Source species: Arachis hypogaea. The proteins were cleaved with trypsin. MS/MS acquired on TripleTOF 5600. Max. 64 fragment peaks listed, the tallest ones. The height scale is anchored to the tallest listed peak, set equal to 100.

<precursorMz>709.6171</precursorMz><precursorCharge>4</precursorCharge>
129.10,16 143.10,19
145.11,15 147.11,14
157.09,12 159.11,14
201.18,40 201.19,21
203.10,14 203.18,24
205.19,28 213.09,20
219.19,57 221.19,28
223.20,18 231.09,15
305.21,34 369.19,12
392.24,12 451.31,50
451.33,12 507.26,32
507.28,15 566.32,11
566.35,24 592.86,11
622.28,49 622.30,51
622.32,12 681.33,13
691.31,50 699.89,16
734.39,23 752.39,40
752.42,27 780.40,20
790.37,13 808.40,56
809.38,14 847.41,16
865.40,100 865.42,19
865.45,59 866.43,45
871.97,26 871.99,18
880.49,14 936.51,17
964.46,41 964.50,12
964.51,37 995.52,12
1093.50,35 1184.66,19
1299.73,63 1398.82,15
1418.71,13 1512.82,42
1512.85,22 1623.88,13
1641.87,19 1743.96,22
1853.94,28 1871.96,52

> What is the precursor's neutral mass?
First m/z − 1.00728, then × 4: 2834.439 Da.

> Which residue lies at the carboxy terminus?
Lysine, written K.

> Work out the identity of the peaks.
{"y6": 1299.73, "b5": 808.40, "y11": 1871.96, "b3": 622.30, "b4-H2O": 691.31, "intact tag": 305.21, "y11-H2O": 1853.94, "y4": 752.42, "y10^2+": 871.97, "y2": 566.35, "y4-H2O": 734.39, "y8": 1512.85, "a5": 780.40, "y9": 1641.87, "b6": 865.42, "b6-H2O": 847.41, "b2": 507.28, "y7": 1398.82, "b5-H2O": 790.37, "y9-H2O": 1623.88, "b1": 392.24, "b7": 964.50, "y5^2+": 592.86}

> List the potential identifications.
(+304.21)-SDDSVGVETENVDK(+304.21)GEDK(+304.21)
P(correct): 0.99
Next best: none found

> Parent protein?
Low-temperature-induced 65 kDa protein (Ahy_A09g042483, A0A445BG34), residues 534 to 551.

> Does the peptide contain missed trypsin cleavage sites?
Missed cleavages: 1; C-terminal to K14.

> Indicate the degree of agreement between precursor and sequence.
Error -5.5 ppm vs. calculated m/z 709.6210.

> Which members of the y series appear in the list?
y2, y4, y5, y6, y7, y8, y9, y10 and y11.